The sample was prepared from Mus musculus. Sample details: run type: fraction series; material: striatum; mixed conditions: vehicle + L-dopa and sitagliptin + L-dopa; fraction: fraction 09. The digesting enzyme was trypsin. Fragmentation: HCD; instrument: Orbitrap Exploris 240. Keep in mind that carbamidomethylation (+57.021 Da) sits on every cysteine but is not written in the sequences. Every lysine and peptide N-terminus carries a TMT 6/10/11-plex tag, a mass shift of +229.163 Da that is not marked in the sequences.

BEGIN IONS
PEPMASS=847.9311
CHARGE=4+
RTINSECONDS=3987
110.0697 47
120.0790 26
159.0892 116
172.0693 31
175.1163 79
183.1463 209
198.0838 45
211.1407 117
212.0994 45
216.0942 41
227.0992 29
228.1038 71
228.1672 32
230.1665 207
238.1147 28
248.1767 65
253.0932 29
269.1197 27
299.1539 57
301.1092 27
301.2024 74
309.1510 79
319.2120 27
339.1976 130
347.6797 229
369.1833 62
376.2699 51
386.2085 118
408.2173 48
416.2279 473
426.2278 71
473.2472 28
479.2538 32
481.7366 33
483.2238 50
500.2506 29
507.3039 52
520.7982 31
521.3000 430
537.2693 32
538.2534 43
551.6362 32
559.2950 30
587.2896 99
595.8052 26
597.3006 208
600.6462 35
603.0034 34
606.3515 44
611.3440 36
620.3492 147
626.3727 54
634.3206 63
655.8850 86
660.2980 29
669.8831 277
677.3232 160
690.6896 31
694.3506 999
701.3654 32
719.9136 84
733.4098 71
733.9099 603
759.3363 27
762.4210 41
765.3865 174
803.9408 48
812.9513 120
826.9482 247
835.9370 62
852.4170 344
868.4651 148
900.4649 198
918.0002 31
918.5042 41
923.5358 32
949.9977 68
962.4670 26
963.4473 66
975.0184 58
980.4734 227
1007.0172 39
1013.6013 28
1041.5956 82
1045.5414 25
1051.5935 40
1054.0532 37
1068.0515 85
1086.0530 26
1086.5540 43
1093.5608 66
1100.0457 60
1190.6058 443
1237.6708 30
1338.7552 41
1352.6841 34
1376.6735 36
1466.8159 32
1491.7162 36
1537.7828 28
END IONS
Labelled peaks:
m/z 175.1163: y1 +R
m/z 386.2085: y3 +PN
m/z 500.2506: y4 +N
m/z 597.3006: y5 +P
m/z 299.1539: y5++
m/z 694.3506: y6 +P
m/z 347.6797: y6++
m/z 765.3865: y7 +A
m/z 852.4170: y8 +S
m/z 980.4734: y9 +Q
m/z 1093.5608: y10 +L
m/z 1190.6058: y11 +P
m/z 595.8052: y11++
m/z 1376.6735: y13 +GE
m/z 301.2024: b1 +A
m/z 416.2279: b2 +N(deam)
m/z 473.2472: b3 +G
m/z 587.2896: b4 +N
m/z 1041.5956: b6 +PK
m/z 521.3000: b6++
m/z 620.3492: b8++ +PT
m/z 1338.7552: b9 +V
m/z 669.8831: b9++
m/z 1466.8159: b10 +Q
m/z 733.9099: b10++
m/z 826.9482: b11++ +W
m/z 900.4649: b12++ +M(ox)
m/z 949.9977: b13++ +V
m/z 1007.0172: b14++ +N
m/z 1100.0457: b16++ +GE
m/z 369.1833: y3-NH3
m/z 483.2238: y4-NH3
m/z 677.3232: y6-NH3
m/z 962.4670: y9-H2O
m/z 963.4473: y9-NH3
m/z 481.7366: y9-H2O++
m/z 611.3440: b8-H2O++
m/z 559.2950: a4
m/z 1013.6013: a6
m/z 172.0693: internal-GN
m/z 183.1463: internal-PL-CO
m/z 198.0838: internal-QS-H2O
m/z 211.1407: internal-PL
m/z 212.0994: internal-NP
m/z 216.0942: internal-QS
m/z 227.0992: internal-EP
m/z 269.1197: internal-GNP
m/z 301.1092: internal-NGE
m/z 309.1510: internal-PPN
m/z 339.1976: internal-PLQ
m/z 426.2278: internal-PTVQ
m/z 626.3727: internal-GNPK
m/z 759.3363: internal-PTVQWM(ox)
m/z 159.0892: W immonium
m/z 230.1665: tag ion
Candidates, best first:
1. AN(deam)GNPKPTVQWM(ox)VNGEPLQSAPPNPNR (confidence 0.98)
Share of listed intensity explained: 78%
Cleavages seen: 22 of 26
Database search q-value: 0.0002
Protein: Neurofascin (Nfasc, Q810U3)
Residues: 360-386
Order not shown by the fragments: P5-K6, P7-T8, G15-E16, P25-N26